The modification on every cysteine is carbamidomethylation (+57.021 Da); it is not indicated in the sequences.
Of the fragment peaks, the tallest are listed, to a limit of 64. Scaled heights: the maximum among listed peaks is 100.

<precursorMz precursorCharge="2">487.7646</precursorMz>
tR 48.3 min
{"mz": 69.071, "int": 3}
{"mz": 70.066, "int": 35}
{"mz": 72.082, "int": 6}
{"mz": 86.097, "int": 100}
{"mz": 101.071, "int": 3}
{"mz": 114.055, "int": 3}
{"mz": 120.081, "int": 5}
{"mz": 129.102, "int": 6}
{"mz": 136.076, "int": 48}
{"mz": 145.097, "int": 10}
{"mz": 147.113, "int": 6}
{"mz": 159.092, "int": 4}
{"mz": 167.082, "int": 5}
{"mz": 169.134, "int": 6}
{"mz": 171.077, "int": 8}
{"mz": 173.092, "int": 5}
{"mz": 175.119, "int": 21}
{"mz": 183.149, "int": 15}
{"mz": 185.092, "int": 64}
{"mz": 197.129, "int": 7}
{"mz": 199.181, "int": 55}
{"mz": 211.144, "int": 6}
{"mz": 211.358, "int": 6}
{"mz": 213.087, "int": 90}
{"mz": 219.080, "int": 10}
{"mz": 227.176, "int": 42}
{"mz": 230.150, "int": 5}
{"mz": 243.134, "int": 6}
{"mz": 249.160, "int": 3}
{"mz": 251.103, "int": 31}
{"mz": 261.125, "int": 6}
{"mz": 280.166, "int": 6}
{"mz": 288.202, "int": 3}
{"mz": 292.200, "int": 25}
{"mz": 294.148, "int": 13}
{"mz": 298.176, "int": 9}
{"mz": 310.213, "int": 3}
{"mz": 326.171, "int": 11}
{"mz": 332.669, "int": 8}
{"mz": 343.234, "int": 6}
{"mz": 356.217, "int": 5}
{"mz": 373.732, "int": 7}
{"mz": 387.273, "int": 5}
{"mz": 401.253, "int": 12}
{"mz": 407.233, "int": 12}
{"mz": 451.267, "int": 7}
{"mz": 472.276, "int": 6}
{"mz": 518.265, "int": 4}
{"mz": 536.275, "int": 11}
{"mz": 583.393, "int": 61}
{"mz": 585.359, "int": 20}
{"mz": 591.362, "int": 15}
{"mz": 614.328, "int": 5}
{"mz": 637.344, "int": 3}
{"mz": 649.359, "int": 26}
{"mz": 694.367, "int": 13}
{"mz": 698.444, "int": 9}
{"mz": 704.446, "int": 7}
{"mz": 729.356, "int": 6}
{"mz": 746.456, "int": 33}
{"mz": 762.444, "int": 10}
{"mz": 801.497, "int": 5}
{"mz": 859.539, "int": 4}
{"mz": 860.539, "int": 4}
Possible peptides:
* (+26)-DAILELM(ox)K 85%
PTMs: an acetaldehyde adduct on the N-terminus and oxidation on M7; Calculated monoisotopic mass: 973.5154 Da; Precursor error: -0.8 ppm; Intensity explained: 42%; Backbone bonds with an ion: 6 of 7; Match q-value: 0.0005; Order not fixed by the main ion series: D1-A2
Fragment matches:
86.097	imm(L/I)
114.055	a1+
129.102	y1-H2O+
147.113	y1+
185.092	a2+
213.087	b2+
230.150	y2-CH4SO+
294.148	y2+
298.176	a3+
326.171	b3+
343.234	y3-CH4SO+
356.217	int(ILE)
407.233	y3+
472.276	y4-CH4SO+
518.265	y4-H2O+
536.275	y4+
585.359	y5-CH4SO+
649.359	y5+
698.444	y6-CH4SO+
762.444	y6+

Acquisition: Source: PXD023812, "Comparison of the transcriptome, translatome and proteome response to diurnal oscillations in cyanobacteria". Material from Synechocystis sp. PCC 6803 substr. GT-I was analysed. Conditions of this sample: strain: PCC 6803 substrain GT-I; material: cells; medium: BG-11; setting: turbidostat photobioreactor, artificial day-night light regime, 7% CO2. The proteins were cleaved with trypsin. The spectra come from Q Exactive HF, and fragmentation was by HCD.